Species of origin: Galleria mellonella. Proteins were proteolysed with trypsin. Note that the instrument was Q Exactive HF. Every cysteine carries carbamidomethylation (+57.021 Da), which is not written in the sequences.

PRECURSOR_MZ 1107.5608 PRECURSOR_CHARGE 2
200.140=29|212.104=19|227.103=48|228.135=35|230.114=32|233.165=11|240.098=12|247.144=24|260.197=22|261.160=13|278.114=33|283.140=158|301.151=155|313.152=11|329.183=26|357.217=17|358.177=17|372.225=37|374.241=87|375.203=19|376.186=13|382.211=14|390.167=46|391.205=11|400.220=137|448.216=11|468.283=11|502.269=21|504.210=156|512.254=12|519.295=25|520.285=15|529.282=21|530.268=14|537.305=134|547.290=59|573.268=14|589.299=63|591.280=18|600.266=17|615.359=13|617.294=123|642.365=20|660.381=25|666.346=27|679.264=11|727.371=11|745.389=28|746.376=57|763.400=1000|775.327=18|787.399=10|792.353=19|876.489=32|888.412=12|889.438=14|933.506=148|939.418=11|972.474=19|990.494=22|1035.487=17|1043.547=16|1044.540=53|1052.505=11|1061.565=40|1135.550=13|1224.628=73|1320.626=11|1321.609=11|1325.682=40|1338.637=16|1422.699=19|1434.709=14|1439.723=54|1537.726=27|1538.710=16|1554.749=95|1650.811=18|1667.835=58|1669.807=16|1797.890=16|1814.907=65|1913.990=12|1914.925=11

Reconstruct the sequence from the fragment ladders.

The precursor at m/z 1107.5608 with charge 2+ has a neutral mass of 2213.107 Da.

Starting from water plus a proton (19.018), the y series reads from the C-terminus:
y2 260.197: +241.179 = perhaps K + L/I (order unknown)
y3 374.241: +114.044 = N
y4 537.305: +163.064 = Y
y5 666.346: +129.041 = E
y6 763.400: +97.054 = P
y7 876.489: +113.089 = L/I
y8 933.506: +57.017 = G
y9 1061.565: +128.059 = Q
y10 1224.628: +163.063 = Y
y11 1325.682: +101.054 = T
y12 1439.723: +114.041 = N
y13 1554.749: +115.026 = D
y14 1667.835: +113.086 = L/I
y15 1814.907: +147.072 = F
Whole peptide (MH+) minus the last y ion: 399.21 = unidentified residues

The b ladder begins at 1.007 (a proton) and is read from the N-terminus:
b? 301.151: +300.144 = unidentified residues
b? 400.220: +99.069 = V
b? 547.290: +147.070 = F
b? 889.438: +342.148 = unidentified residues
b? 990.494: +101.056 = T
b? 1338.637: +348.143 = unidentified residues

Putting the steps together: [300.144]VFLDNTYQGLPEYN[241.179]. This is not a full sequence. Read L as L or I.

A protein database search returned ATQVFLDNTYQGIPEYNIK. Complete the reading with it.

ATQ weighs 300.143, for the gap of 300.144.
IK weighs 241.179, for the gap of 241.179.
The whole peptide comes to 2213.100 Da, against 2213.107 measured.

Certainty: 99%
Peaks accounted for: 260.197 = y2, 374.241 = y3, 537.305 = y4, 666.346 = y5, 763.400 = y6, 876.489 = y7, 933.506 = y8, 1061.565 = y9, 1224.628 = y10, 1325.682 = y11, 1439.723 = y12, 1554.749 = y13, 1667.835 = y14, 1814.907 = y15, 301.151 = b3, 400.220 = b4, 547.290 = b5, 889.438 = b8, 990.494 = b9, 1338.637 = b12, 357.217 = y3-NH3, 519.295 = y4-H2O, 745.389 = y6-H2O, 746.376 = y6-NH3, 1043.547 = y9-H2O, 1044.540 = y9-NH3, 1422.699 = y12-NH3, 1537.726 = y13-NH3, 1650.811 = y14-NH3, 1797.890 = y15-NH3, 283.140 = b3-H2O, 382.211 = b4-H2O, 529.282 = b5-H2O, 530.268 = b5-NH3, 642.365 = b6-H2O, 972.474 = b9-H2O, 1135.550 = b10-H2O, 1320.626 = b12-H2O, 1321.609 = b12-NH3, 372.225 = a4, 200.140 = int QV-CO, 212.104 = int TQ-H2O, 227.103 = int PE, 228.135 = int QV, 230.114 = int TQ, 233.165 = int FL-CO, 247.144 = int VF, 261.160 = int FL, 278.114 = int YN, 329.183 = int TQV, 375.203 = int QVF, 376.186 = int FLD, 390.167 = int PEY, 504.210 = int PEYN, 617.294 = int PEYNI